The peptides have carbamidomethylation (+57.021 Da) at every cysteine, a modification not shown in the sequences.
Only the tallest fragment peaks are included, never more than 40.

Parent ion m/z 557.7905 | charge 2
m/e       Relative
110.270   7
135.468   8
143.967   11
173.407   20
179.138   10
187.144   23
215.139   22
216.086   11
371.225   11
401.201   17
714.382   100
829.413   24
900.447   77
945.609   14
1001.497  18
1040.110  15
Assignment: LTADPIEEAR [fairly confident, 90%]
PTMs: none; Calculated mass: 1113.5666 Da; Precursor mass error: -0.1 ppm; Explained intensity: 72%; Bond coverage: 4 of 9; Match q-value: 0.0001; Taxon: Ferrimicrobium acidiphilum; Precursor neutral mass: 1113.566 Da; Cleavage: one end was not made by the enzyme; Order not shown by the fragments: P5-R10
Ion assignments: 187.144 [a_2] | 215.139 [b_2] | 401.201 [b_4] | 714.382 [y_6] | 829.413 [y_7] | 900.447 [y_8] | 1001.497 [y_9]

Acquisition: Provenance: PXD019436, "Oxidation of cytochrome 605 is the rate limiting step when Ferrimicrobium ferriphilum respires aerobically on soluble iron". The sample was prepared from Ferrimicrobium acidiphilum DSM 19497. Sample details: strain: DSM 19497; material: cells. Protein cleavage by trypsin. Spectra were acquired by HCD fragmentation; the instrument was Orbitrap Fusion.